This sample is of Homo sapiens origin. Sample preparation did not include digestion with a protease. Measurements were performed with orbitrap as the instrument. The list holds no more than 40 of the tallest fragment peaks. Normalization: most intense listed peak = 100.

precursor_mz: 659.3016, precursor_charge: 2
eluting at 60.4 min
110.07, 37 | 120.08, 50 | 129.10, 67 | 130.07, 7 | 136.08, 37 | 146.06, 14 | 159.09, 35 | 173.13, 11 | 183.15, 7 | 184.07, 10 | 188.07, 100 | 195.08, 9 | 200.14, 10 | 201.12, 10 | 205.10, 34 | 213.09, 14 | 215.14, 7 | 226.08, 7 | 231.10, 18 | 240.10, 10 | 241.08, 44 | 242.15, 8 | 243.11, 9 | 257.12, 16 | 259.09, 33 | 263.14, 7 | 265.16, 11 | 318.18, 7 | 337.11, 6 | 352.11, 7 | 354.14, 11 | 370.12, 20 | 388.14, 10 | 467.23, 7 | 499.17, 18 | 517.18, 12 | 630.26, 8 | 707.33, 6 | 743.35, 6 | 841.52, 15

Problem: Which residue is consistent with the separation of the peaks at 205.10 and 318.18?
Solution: The interval measures 113.08 and matches leucine or isoleucine (L/I), residue mass 113.08.

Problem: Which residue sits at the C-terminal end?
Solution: It is tryptophan (W).

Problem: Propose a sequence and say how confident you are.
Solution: EEEELQQNLW
Assignment confidence: 99%

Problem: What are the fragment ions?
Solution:
| m/z | ion |
|---|---|
| 159.09 | immonium W |
| 205.10 | y1 |
| 231.10 | a2 |
| 241.08 | b2-H2O |
| 259.09 | b2 |
| 318.18 | y2 |
| 370.12 | b3-H2O |
| 388.14 | b3 |
| 499.17 | b4-H2O |
| 517.18 | b4 |
| 630.26 | b5 |